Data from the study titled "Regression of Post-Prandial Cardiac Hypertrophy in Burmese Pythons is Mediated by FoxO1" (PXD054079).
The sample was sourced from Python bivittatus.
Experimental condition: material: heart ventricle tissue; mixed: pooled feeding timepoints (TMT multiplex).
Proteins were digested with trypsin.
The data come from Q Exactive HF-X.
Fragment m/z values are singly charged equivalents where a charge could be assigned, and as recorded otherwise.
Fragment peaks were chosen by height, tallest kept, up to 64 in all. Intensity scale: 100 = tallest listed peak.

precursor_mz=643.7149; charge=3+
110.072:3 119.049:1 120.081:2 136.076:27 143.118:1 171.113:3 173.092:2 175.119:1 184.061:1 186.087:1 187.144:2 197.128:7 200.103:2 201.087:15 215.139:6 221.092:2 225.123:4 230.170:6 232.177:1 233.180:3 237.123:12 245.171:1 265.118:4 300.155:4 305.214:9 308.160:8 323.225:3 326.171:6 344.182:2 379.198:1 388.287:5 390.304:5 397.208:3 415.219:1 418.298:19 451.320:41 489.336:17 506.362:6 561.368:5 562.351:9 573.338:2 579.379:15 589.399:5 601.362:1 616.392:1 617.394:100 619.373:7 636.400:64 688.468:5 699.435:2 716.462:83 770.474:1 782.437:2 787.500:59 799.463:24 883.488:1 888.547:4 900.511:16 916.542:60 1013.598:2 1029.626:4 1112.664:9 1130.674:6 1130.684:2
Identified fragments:
451.320  y1+ +K[TMTpro]
579.379  y2+ +Q
636.400  y3+ +G
799.463  y4+ +Y
900.511  y5+ +T
1013.598  y6+ +I
418.298  b1+ +[TMTpro]-I
489.336  b2+ +A
617.394  b3+ +Q
716.462  b4+ +V
787.500  b5+ +A
916.542  b6+ +E
1029.626  b7+ +I
1130.674  b8+ +T
561.368  y2-H2O+
562.351  y2-NH3+
619.373  y3-NH3+
782.437  y4-NH3+
883.488  y5-NH3+
699.435  b4-NH3+
770.474  b5-NH3+
1112.664  b8-H2O+
390.304  a1+
589.399  a3+
688.468  a4+
888.547  a6+
143.118  int(VA-CO)
171.113  int(VA)
173.092  int(AE-CO)
186.087  int(GQ)
187.144  int(IT-CO)
197.128  int(IT-H2O)
200.103  int(AQ)
201.087  int(AE)
215.139  int(IT)
221.092  int(YG)
237.123  int(TY-CO)
265.118  int(TY)
300.155  int(VAE)
326.171  int(EIT-H2O)
344.182  int(EIT)
415.219  int(AEIT)
136.076  Y immonium
305.214  cleaved tag
Proposed peptide: [TMTpro]-IAQVAEITYGQK[TMTpro]
Confidence: confident
PTMs: a TMTpro tag on the N-terminus and a TMTpro tag on K12
Error: +0.0 ppm
Intensity explained: 92%
Backbone bonds with an ion: 11 of 11
Residues the ladder does not order: none